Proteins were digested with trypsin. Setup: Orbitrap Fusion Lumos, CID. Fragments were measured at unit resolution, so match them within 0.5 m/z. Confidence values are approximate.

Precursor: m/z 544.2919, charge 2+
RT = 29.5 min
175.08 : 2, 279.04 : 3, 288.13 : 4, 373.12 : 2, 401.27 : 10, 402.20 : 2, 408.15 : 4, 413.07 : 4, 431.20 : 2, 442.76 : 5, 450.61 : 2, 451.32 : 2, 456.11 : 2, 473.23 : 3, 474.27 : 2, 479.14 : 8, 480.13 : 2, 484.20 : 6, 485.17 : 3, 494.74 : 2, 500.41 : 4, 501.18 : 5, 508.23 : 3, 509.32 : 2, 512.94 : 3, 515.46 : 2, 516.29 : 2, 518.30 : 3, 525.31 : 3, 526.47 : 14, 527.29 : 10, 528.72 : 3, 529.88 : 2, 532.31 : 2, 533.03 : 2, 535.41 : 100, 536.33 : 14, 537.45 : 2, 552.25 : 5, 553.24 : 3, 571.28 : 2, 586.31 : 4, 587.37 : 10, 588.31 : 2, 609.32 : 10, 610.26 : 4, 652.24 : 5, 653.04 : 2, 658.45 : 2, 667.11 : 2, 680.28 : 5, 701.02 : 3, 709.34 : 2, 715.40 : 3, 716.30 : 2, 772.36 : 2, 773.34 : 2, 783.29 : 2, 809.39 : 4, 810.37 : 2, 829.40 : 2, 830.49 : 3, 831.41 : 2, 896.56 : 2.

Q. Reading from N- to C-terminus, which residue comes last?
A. Arginine, i.e. R.

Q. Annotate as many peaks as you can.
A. 175.08 (y1) | 484.20 (y4-17) | 501.18 (y4) | 535.41 (prec-18^2+) | 587.37 (b5) | 588.31 (b5 M+1)

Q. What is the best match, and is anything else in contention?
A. EDKTLQTPR, probability 0.95

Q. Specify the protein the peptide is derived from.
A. Uncharacterized protein (2310067E19Rik, Q8C757), residues 42 to 50.